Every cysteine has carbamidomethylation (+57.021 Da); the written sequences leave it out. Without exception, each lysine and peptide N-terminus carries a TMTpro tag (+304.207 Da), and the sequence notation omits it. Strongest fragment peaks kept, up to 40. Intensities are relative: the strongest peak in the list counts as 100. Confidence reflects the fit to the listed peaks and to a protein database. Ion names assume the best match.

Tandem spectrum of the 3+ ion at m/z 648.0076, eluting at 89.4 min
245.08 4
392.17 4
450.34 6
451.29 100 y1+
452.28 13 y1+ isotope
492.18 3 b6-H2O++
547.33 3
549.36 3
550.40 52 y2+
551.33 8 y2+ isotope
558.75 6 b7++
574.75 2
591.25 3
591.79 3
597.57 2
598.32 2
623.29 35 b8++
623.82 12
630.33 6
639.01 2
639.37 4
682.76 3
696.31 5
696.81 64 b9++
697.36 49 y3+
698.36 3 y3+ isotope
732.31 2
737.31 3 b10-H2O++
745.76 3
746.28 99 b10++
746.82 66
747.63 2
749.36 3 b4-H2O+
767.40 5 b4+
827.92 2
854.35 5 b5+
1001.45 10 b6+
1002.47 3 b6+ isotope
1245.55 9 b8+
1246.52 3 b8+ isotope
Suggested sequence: AFDESFDEFVK
Confidence: near certain
Modified residues: only the fixed ones | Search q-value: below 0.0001 | Source protein: ESAT-6-like protein (KY5_4649, A0A291QDU2) | Residues: 53-63 | Species: Streptomyces formicae | Measured neutral mass: 1941.001 Da | Order not fixed by the main ion series: A1-E4

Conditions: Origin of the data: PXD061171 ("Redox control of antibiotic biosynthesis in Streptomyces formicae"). The sample derives from Streptomyces formicae. Recorded for this sample: material: whole-cell biomass; medium: SFM agar; time: 5 days growth. enzyme=trypsin. Mass spectrometer Orbitrap Eclipse, fragmentation CID. The fragment scans are low resolution (about ±0.5 m/z).